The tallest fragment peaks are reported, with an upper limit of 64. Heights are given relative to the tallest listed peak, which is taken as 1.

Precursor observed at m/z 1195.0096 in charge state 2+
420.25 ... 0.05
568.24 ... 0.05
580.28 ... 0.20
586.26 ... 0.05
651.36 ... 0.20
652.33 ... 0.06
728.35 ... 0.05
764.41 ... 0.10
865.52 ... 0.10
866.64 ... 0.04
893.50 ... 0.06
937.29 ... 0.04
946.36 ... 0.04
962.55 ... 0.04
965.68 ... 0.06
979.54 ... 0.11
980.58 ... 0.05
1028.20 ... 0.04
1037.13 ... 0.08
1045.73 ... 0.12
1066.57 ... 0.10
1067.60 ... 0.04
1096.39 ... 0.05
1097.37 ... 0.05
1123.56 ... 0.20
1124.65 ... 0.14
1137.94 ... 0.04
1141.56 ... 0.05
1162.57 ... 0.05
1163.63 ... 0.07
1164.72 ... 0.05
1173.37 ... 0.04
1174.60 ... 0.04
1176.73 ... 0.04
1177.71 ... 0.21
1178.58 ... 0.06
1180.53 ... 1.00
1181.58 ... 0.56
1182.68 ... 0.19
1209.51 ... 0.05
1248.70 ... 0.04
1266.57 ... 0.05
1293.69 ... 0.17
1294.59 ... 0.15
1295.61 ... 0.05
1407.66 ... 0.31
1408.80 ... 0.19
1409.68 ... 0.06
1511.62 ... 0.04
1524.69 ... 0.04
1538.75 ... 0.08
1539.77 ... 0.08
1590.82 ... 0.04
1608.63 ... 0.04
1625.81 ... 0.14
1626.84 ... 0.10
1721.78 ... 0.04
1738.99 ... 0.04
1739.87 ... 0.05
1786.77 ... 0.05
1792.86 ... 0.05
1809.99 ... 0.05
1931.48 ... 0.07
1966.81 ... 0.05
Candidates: {"EGIC(+57.02)GSC(+57.02)SMNIGGSNTLAC(+57.02)LC(+57.02)K": "very high"}
Molecular formula: C92H157N29O35S5 | Mass error: +1.9 ppm | Intensity explained: 76% | Neutral mass: 2388.005 Da | Stretches of unproven order: E1-I3, G5-S6, T16-L17, L20-K22
Ions assigned: 420.25: y3 | 580.28: y4 | 586.26: b6-H2O | 651.36: y5 | 652.33: y5 isotope | 764.41: y6 or b7 | 865.52: y7 | 866.64: y7 isotope | 893.50: y16 2+ | 962.55: y8-NH3 | 965.68: y18 2+ | 979.54: y8 | 980.58: y8 isotope | 1045.73: y19 2+ | 1066.57: y9 | 1067.60: y9 isotope | 1096.39: b10 | 1123.56: y10 | 1124.65: y10 isotope | 1162.57: y11-H2O | 1163.63: y11-NH3 | 1164.72: y11-NH3 isotope | 1180.53: y11 | 1181.58: y11 isotope | 1209.51: b11 | 1266.57: b12 | 1293.69: y12 | 1294.59: y12 isotope | 1407.66: y13 | 1408.80: y13 isotope | 1524.69: b15 | 1538.75: y14 | 1539.77: y14 isotope | 1608.63: b16-NH3 | 1625.81: y15 | 1626.84: y15 isotope | 1721.78: b17-NH3 | 1792.86: b18-NH3

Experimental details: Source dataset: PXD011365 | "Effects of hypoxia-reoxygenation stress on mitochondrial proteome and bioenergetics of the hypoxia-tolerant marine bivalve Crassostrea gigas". The sample was prepared from Magallana gigas. Sample details: material: gill mitochondria; extract: phosphoprotein-enriched mitochondrial proteins. The peptides come from proteins digested with trypsin. MS2 resolution: low (0.5 m/z tolerance).